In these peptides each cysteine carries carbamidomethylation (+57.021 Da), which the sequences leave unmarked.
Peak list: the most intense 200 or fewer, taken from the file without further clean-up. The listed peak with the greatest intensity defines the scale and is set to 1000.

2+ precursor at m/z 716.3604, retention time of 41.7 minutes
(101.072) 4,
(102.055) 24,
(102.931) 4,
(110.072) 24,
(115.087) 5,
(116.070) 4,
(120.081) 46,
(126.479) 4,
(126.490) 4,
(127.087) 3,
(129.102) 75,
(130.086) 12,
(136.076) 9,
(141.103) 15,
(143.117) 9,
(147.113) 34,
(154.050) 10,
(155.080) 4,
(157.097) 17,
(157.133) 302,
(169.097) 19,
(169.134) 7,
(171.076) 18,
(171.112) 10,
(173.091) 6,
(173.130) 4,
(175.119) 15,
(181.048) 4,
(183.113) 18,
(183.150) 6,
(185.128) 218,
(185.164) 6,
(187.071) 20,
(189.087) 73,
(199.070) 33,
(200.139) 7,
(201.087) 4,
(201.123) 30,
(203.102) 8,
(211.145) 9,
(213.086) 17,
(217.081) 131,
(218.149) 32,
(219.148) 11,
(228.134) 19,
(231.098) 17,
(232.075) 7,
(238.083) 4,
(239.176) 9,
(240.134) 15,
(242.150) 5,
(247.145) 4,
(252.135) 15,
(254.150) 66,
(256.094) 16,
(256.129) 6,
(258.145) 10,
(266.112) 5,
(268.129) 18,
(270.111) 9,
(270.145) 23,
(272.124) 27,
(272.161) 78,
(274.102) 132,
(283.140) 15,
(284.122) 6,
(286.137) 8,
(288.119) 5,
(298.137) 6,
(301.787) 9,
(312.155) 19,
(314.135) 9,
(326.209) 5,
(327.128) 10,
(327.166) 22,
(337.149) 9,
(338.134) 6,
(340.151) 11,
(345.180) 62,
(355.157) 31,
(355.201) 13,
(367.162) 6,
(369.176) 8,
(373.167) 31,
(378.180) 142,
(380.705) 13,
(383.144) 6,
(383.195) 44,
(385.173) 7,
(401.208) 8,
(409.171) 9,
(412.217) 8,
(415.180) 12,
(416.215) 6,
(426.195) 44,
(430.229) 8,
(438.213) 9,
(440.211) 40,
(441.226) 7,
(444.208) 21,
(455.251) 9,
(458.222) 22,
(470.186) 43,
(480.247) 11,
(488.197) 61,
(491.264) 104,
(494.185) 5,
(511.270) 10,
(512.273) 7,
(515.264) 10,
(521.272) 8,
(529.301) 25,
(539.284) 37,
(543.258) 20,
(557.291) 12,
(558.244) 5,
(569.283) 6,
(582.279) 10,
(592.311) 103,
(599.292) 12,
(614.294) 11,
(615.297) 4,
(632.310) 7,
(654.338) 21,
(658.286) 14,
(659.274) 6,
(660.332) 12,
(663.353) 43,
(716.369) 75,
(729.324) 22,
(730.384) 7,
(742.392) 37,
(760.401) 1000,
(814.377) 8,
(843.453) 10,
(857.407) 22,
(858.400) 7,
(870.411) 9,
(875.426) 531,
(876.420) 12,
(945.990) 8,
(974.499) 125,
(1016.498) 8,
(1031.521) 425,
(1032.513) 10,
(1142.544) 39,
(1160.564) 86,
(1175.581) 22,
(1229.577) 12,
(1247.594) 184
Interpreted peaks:
- y1+ +K, 147.113
- y2+ +A, 218.149
- y3+ +C, 378.180
- y4+ +L, 491.264
- y5+ +T, 592.311
- y6+ +A, 663.353
- y7+ +P, 760.401
- y7++, 380.705
- y8+ +D, 875.426
- y8++, 438.213
- y9+ +V, 974.499
- y10+ +G, 1031.521
- y11+ +E, 1160.564
- y12+ +S, 1247.594
- b2+ +AL, 185.128
- b3+ +S, 272.161
- b4+ +E, 401.208
- b5+ +G, 458.222
- b6+ +V, 557.291
- y1-H2O+, 129.102
- y1-NH3+, 130.086
- y2-H2O+, 200.139
- y2-NH3+, 201.123
- y7-H2O+, 742.392
- y8-H2O+, 857.407
- y11-H2O+, 1142.544
- y12-H2O+, 1229.577
- b3-H2O+, 254.150
- b4-H2O+, 383.195
- b5-H2O+, 440.211
- b6-H2O+, 539.284
- a2+, 157.133
- a5+, 430.229
- a6+, 529.301
- PA-CO internal, 141.103
- AT-H2O internal, 155.080
- GV internal, 157.097
- PA internal, 169.097
- AT internal, 173.091
- EG internal, 187.071
- SE-CO internal, 189.087
- SE-H2O internal, 199.070
- DP internal, 213.086
- SE internal, 217.081
- CA internal, 232.075
- PAT-H2O internal, 252.135
- SEG-H2O internal, 256.094
- EGV-H2O internal, 268.129
- PAT internal, 270.145
- GVD internal, 272.124
- SEG internal, 274.102
- DPA internal, 284.122
- EGV internal, 286.137
- VDP internal, 312.155
- GVDP internal, 369.176
- DPAT internal, 385.173
- PATLC internal, 543.258
- PATLCA internal, 614.294
- immonium E, 102.055
- PATLCA internal iso1, 615.297
Proposed peptide: ALSEGVDPATLCAK [confident]
Mass error: -0.9 ppm; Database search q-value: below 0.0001; Source protein: methionine--tRNA ligase (SMACR_05195, A0A8S8ZUZ7); Protein's organism: Sordaria macrospora; Measured neutral mass: 1430.706 Da

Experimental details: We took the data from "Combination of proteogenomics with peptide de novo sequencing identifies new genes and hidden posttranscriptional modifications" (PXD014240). The sample was prepared from Sordaria macrospora. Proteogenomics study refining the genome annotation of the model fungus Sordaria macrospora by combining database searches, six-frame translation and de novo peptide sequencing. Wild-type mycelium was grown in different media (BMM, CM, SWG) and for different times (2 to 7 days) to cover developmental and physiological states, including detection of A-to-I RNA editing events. Recorded for this sample: strain: R19027 (wild type); genotype: wild type; genome: PRJNA391581; material: mycelium; time: 7 days; medium: BMM liquid medium; method: trypsin digestion, pH 8. Digestion protease: trypsin.